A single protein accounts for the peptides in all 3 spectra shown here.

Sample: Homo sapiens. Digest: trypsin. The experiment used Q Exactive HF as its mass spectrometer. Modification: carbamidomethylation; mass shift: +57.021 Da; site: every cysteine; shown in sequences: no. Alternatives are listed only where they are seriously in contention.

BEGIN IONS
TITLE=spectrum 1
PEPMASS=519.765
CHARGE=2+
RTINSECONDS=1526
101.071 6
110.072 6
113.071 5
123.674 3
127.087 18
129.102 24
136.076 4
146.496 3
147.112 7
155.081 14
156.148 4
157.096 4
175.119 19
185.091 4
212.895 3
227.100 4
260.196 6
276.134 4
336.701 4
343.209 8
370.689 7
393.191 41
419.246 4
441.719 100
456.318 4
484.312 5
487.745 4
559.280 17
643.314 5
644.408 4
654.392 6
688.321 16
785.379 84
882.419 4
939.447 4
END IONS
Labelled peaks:
175.12,y1 +R
343.21,y3 +PA
559.28,y5 +SE
688.32,y6 +E
785.38,y7 +P
393.19,y7^2+
882.42,y8 +P
441.72,y8^2+
939.45,y9 +G
157.10,b2 +VG
129.10,a2
127.09,internal GP-28
155.08,internal GP
227.10,internal PE
Rank 1: VGPPESEPAR - 99%

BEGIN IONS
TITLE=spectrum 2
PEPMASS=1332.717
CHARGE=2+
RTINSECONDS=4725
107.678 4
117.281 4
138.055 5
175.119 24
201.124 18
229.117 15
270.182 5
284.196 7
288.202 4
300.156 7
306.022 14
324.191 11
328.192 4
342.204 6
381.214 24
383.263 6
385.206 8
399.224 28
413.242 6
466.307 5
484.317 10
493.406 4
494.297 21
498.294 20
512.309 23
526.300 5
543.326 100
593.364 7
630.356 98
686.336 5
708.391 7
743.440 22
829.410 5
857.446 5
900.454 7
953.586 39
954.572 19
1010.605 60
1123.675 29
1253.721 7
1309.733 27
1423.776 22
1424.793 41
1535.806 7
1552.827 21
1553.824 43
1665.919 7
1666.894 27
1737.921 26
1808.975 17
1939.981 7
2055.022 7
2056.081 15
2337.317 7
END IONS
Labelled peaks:
175.12,y1 +R
288.20,y2 +L
543.33,y5 +PGT
630.36,y6 +S
743.44,y7 +L
953.59,y9 +PL
1010.61,y10 +G
1123.68,y11 +L
1309.73,y13 +GE
1423.78,y14 +N
1552.83,y15 +E
1665.92,y16 +L
229.12,b2 +EV
342.20,b3 +L
399.22,b4 +G
512.31,b5 +L
857.45,b8 +VDM
526.30,y5-17
1535.81,y15-17
324.19,b3-18
381.21,b4-18
494.30,b5-18
593.36,b6-18
708.39,b7-18
201.12,a2
270.18,internal VLG
284.20,internal LGL
300.16,internal GEL
383.26,internal VLGL
385.21,internal GLVD
Rank 1: EVLGLVDMAALENGELGPLLSPGTLR - 99%

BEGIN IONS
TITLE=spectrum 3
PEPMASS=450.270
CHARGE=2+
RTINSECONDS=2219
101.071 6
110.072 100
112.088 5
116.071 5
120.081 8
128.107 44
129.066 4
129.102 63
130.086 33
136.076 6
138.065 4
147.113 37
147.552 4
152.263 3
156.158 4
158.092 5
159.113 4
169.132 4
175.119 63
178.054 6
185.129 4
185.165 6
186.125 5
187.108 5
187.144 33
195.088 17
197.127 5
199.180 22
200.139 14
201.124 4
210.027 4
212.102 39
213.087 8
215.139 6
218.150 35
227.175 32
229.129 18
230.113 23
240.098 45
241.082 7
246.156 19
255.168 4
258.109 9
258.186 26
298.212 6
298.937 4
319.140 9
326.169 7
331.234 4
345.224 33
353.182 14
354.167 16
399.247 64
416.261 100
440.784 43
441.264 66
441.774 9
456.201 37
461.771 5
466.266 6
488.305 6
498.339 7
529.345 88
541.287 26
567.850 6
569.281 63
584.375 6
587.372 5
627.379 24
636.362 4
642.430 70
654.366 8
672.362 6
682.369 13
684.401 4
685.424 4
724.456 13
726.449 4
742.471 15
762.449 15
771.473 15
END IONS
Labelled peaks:
175.12,y1 +R
246.16,y2 +A
345.22,y3 +V
416.26,y4 +A
529.35,y5 +L
642.43,y6 +I
771.47,y7 +E
258.11,b2 +QE
158.09,y1-17
229.13,y2-17
240.10,b2-18
241.08,b2-17
353.18,b3-18
354.17,b3-17
466.27,b4-18
101.07,a1
230.11,a2
441.26,precursor-18^2+
298.21,internal ILA
112.09,imm(R-17)
Rank 1: QEILAVAR - 99%

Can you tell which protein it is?
Exocyst complex component 3-like protein 2 (EXOC3L2, Q2M3D2).

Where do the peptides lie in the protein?
EVLGLVDMAALENGELGPLLSPGTLR (387-412), VGPPESEPAR (537-546), QEILAVAR (727-734).

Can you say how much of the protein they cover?
The sequence coverage is 44 of 802 residues, equal to 5%.